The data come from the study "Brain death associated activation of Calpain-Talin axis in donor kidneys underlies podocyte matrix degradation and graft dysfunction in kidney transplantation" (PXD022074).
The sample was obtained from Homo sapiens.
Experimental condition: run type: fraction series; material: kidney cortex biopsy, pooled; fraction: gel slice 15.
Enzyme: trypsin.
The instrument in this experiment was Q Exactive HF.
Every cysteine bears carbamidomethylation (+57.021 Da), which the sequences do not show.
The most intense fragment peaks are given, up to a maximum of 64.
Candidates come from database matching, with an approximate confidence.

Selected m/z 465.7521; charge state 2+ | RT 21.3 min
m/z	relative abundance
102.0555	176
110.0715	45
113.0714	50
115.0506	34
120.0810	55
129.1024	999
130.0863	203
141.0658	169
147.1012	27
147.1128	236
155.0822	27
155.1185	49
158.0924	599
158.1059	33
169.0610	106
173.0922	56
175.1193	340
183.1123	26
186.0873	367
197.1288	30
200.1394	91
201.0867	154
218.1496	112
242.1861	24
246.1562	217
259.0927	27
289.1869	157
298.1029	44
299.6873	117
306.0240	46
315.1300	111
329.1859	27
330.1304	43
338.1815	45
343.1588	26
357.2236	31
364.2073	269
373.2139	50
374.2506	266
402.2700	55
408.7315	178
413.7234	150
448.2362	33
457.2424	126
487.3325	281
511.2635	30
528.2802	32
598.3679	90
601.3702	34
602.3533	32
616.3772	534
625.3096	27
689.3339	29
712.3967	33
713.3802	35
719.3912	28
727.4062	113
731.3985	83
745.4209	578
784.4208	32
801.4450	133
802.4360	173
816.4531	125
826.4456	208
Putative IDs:
1. NAEELKAR, probability 99%
Modifications: none | Chemical formula: C38H67N13O14 | Monoisotopic mass: 929.4930 Da | Mass error: -3.6 ppm | Bonds covered: 7 of 7 | Source protein: Apolipoprotein A-IV (APOA4, P06727) | Position in protein: 248-255 | Taxon: Homo sapiens | Order not fixed by the main ion series: none
Peak identities:
- 175.1193: y1+
- 246.1562: y2+
- 374.2506: y3+
- 487.3325: y4+
- 616.3772: y5+
- 745.4209: y6+
- 373.2139: y6++
- 816.4531: y7+
- 408.7315: y7++
- 186.0873: b2+
- 315.1300: b3+
- 357.2236: y3-NH3+
- 598.3679: y5-H2O+
- 299.6873: y5-H2O++
- 727.4062: y6-H2O+
- 364.2073: y6-H2O++
- 169.0610: b2-NH3+
- 298.1029: b3-NH3+
- 158.0924: a2+
- 457.2424: p-NH3++
- 173.0922: internal AE-CO
- 200.1394: internal KA
- 201.0867: internal AE
- 242.1861: internal LK
- 259.0927: internal EE
- 330.1304: internal AEE
- 102.0555: immonium E